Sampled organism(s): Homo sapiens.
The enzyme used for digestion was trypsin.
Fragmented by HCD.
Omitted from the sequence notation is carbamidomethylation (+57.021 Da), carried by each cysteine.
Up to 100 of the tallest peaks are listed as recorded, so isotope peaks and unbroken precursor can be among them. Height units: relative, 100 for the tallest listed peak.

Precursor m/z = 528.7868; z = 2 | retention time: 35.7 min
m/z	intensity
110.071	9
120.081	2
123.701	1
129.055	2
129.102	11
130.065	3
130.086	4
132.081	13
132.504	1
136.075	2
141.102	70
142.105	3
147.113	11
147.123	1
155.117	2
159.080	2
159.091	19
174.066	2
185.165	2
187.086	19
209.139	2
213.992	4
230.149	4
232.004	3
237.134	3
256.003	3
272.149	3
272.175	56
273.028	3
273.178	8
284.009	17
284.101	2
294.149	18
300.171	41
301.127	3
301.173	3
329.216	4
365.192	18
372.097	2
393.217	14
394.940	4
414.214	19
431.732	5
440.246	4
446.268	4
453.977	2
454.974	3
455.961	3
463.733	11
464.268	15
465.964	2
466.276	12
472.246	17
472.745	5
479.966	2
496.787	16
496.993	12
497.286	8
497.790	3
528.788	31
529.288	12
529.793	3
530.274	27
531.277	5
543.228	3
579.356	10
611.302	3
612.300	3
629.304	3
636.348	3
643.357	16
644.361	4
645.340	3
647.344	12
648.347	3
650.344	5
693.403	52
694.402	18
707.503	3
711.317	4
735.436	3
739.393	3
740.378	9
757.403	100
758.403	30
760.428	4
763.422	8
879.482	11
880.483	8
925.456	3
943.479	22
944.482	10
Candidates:
- LWNLHVM[+15.9949]K, probability 0.99
PTMs: oxidation on M7
Formula: C49H77N13O11S
Share of listed intensity explained: 67%
Bonds covered: 6 of 7
From protein: Polycomb protein SUZ12 (SUZ12, Q15022)
Protein positions: 616-623
Organism: Homo sapiens
Interpreted peaks: 110.071 [imm H], 129.102 [y1-H2O], 130.086 [y1-NH3], 147.113 [y1], 159.091 [imm W], 209.139 [internal HV-CO], 230.149 [y2-CH4SO], 237.134 [internal HV], 272.175 [a2], 273.178 [a2 iso1], 294.149 [y2], 300.171 [b2], 301.127 [internal WN], 301.173 [b2 iso1], 329.216 [y3-CH4SO], 365.192 [internal NLH], 393.217 [y3], 414.214 [b3], 440.246 [y7-CH4SO(2+)], 463.733 [y7-NH3(2+)], 466.276 [y4-CH4SO], 472.246 [y7(2+)], 472.745 [y7(2+) iso1], 496.787 [parent-CH4SO(2+)], 497.286 [parent-CH4SO(2+) iso1], 497.790 [parent-CH4SO(2+) iso2], 528.788 [parent(2+)], 529.288 [parent(2+) iso1], 529.793 [parent(2+) iso2], 643.357 [y5], 644.361 [y5 iso1], 693.403 [y6-CH4SO], 694.402 [y6-CH4SO iso1], 740.378 [y6-NH3], 757.403 [y6], 758.403 [y6 iso1], 763.422 [b6], 879.482 [y7-CH4SO], 880.483 [y7-CH4SO iso1], 943.479 [y7], 944.482 [y7 iso1]